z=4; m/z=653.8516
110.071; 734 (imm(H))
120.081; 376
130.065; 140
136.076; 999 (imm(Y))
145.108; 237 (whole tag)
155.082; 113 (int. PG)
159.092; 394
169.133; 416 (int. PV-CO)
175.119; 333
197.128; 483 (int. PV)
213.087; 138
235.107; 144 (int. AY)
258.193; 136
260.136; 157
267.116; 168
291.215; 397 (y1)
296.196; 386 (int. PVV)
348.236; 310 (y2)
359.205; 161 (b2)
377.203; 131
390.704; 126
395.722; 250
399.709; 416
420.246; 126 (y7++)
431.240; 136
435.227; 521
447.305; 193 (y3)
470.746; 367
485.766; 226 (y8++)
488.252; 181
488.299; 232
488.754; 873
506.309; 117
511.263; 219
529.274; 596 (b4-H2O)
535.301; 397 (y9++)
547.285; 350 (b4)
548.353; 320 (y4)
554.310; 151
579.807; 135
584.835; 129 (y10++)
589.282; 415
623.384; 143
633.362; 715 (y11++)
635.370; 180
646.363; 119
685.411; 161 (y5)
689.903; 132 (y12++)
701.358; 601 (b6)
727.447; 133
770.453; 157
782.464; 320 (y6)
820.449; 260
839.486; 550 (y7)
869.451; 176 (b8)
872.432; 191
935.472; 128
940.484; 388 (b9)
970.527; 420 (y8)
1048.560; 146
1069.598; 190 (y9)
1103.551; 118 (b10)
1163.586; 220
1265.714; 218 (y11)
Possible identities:
1. [iTRAQ4plex]-VDSTPGPAAYMLPVVMGPHTVGK[iTRAQ4plex] [near certain]
Mods: an iTRAQ 4-plex tag on the N-terminus and an iTRAQ 4-plex tag on K23
Chemical formula: C112[13C]6H190N28[15N]2O32S2
Calculated mass: 2611.3746 Da
Precursor error: +1.0 ppm
Share of listed intensity explained: 58%
Cleavages seen: 18 of 22
Residues whose order the peaks leave open: V1-D2, S3-T4, P5-G6, P7-A8

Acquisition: The sample analysed here came from Mus musculus. Experimental condition: material: sperm; itraq mix: Cmtm4 knockout and wild type. Enzymatic digestion was performed using trypsin. Mass spectrometer used: Q Exactive.